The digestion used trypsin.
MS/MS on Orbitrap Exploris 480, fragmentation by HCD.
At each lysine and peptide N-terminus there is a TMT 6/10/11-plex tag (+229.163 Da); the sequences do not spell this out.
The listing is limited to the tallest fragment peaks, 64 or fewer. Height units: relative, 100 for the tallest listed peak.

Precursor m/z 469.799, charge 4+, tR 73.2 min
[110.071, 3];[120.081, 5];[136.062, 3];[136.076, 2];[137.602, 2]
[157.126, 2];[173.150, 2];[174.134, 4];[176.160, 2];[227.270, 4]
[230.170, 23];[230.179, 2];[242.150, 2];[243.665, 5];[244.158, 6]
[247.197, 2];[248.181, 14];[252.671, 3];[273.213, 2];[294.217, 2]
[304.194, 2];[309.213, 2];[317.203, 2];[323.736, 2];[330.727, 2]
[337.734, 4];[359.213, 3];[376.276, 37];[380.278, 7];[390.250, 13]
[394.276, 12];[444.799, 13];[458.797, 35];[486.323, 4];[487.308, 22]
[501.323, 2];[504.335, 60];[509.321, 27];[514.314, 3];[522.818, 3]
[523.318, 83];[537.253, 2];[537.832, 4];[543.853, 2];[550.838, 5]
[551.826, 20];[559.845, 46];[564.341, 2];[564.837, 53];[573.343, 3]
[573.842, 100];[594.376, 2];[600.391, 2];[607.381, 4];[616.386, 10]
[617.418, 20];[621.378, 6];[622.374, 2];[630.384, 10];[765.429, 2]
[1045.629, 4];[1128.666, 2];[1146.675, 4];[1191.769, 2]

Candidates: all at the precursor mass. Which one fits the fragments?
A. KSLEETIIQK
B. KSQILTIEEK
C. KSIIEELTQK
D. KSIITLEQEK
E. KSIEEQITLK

The answer is KSLEETIIQK, option A. b and y ions matched to peaks: 14 for A, 4 for B, 6 for C, 4 for D and 7 for E.

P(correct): 0.99
Labelled peaks: 376.276: y1 | 504.335: y2 | 252.671: y2++ | 617.418: y3 | 309.213: y3++ | 294.217: b1++ | 337.734: b2++ | 394.276: b3++ | 458.797: b4++ | 1045.629: b5 | 523.318: b5++ | 1146.675: b6 | 573.842: b6++ | 630.384: b7++ | 486.323: y2-H2O | 487.308: y2-NH3 | 244.158: y2-NH3++ | 600.391: y3-NH3 | 514.314: b5-H2O++ | 1128.666: b6-H2O | 564.837: b6-H2O++ | 621.378: b7-H2O++ | 242.150: internal IQ | 230.170: cleaved tag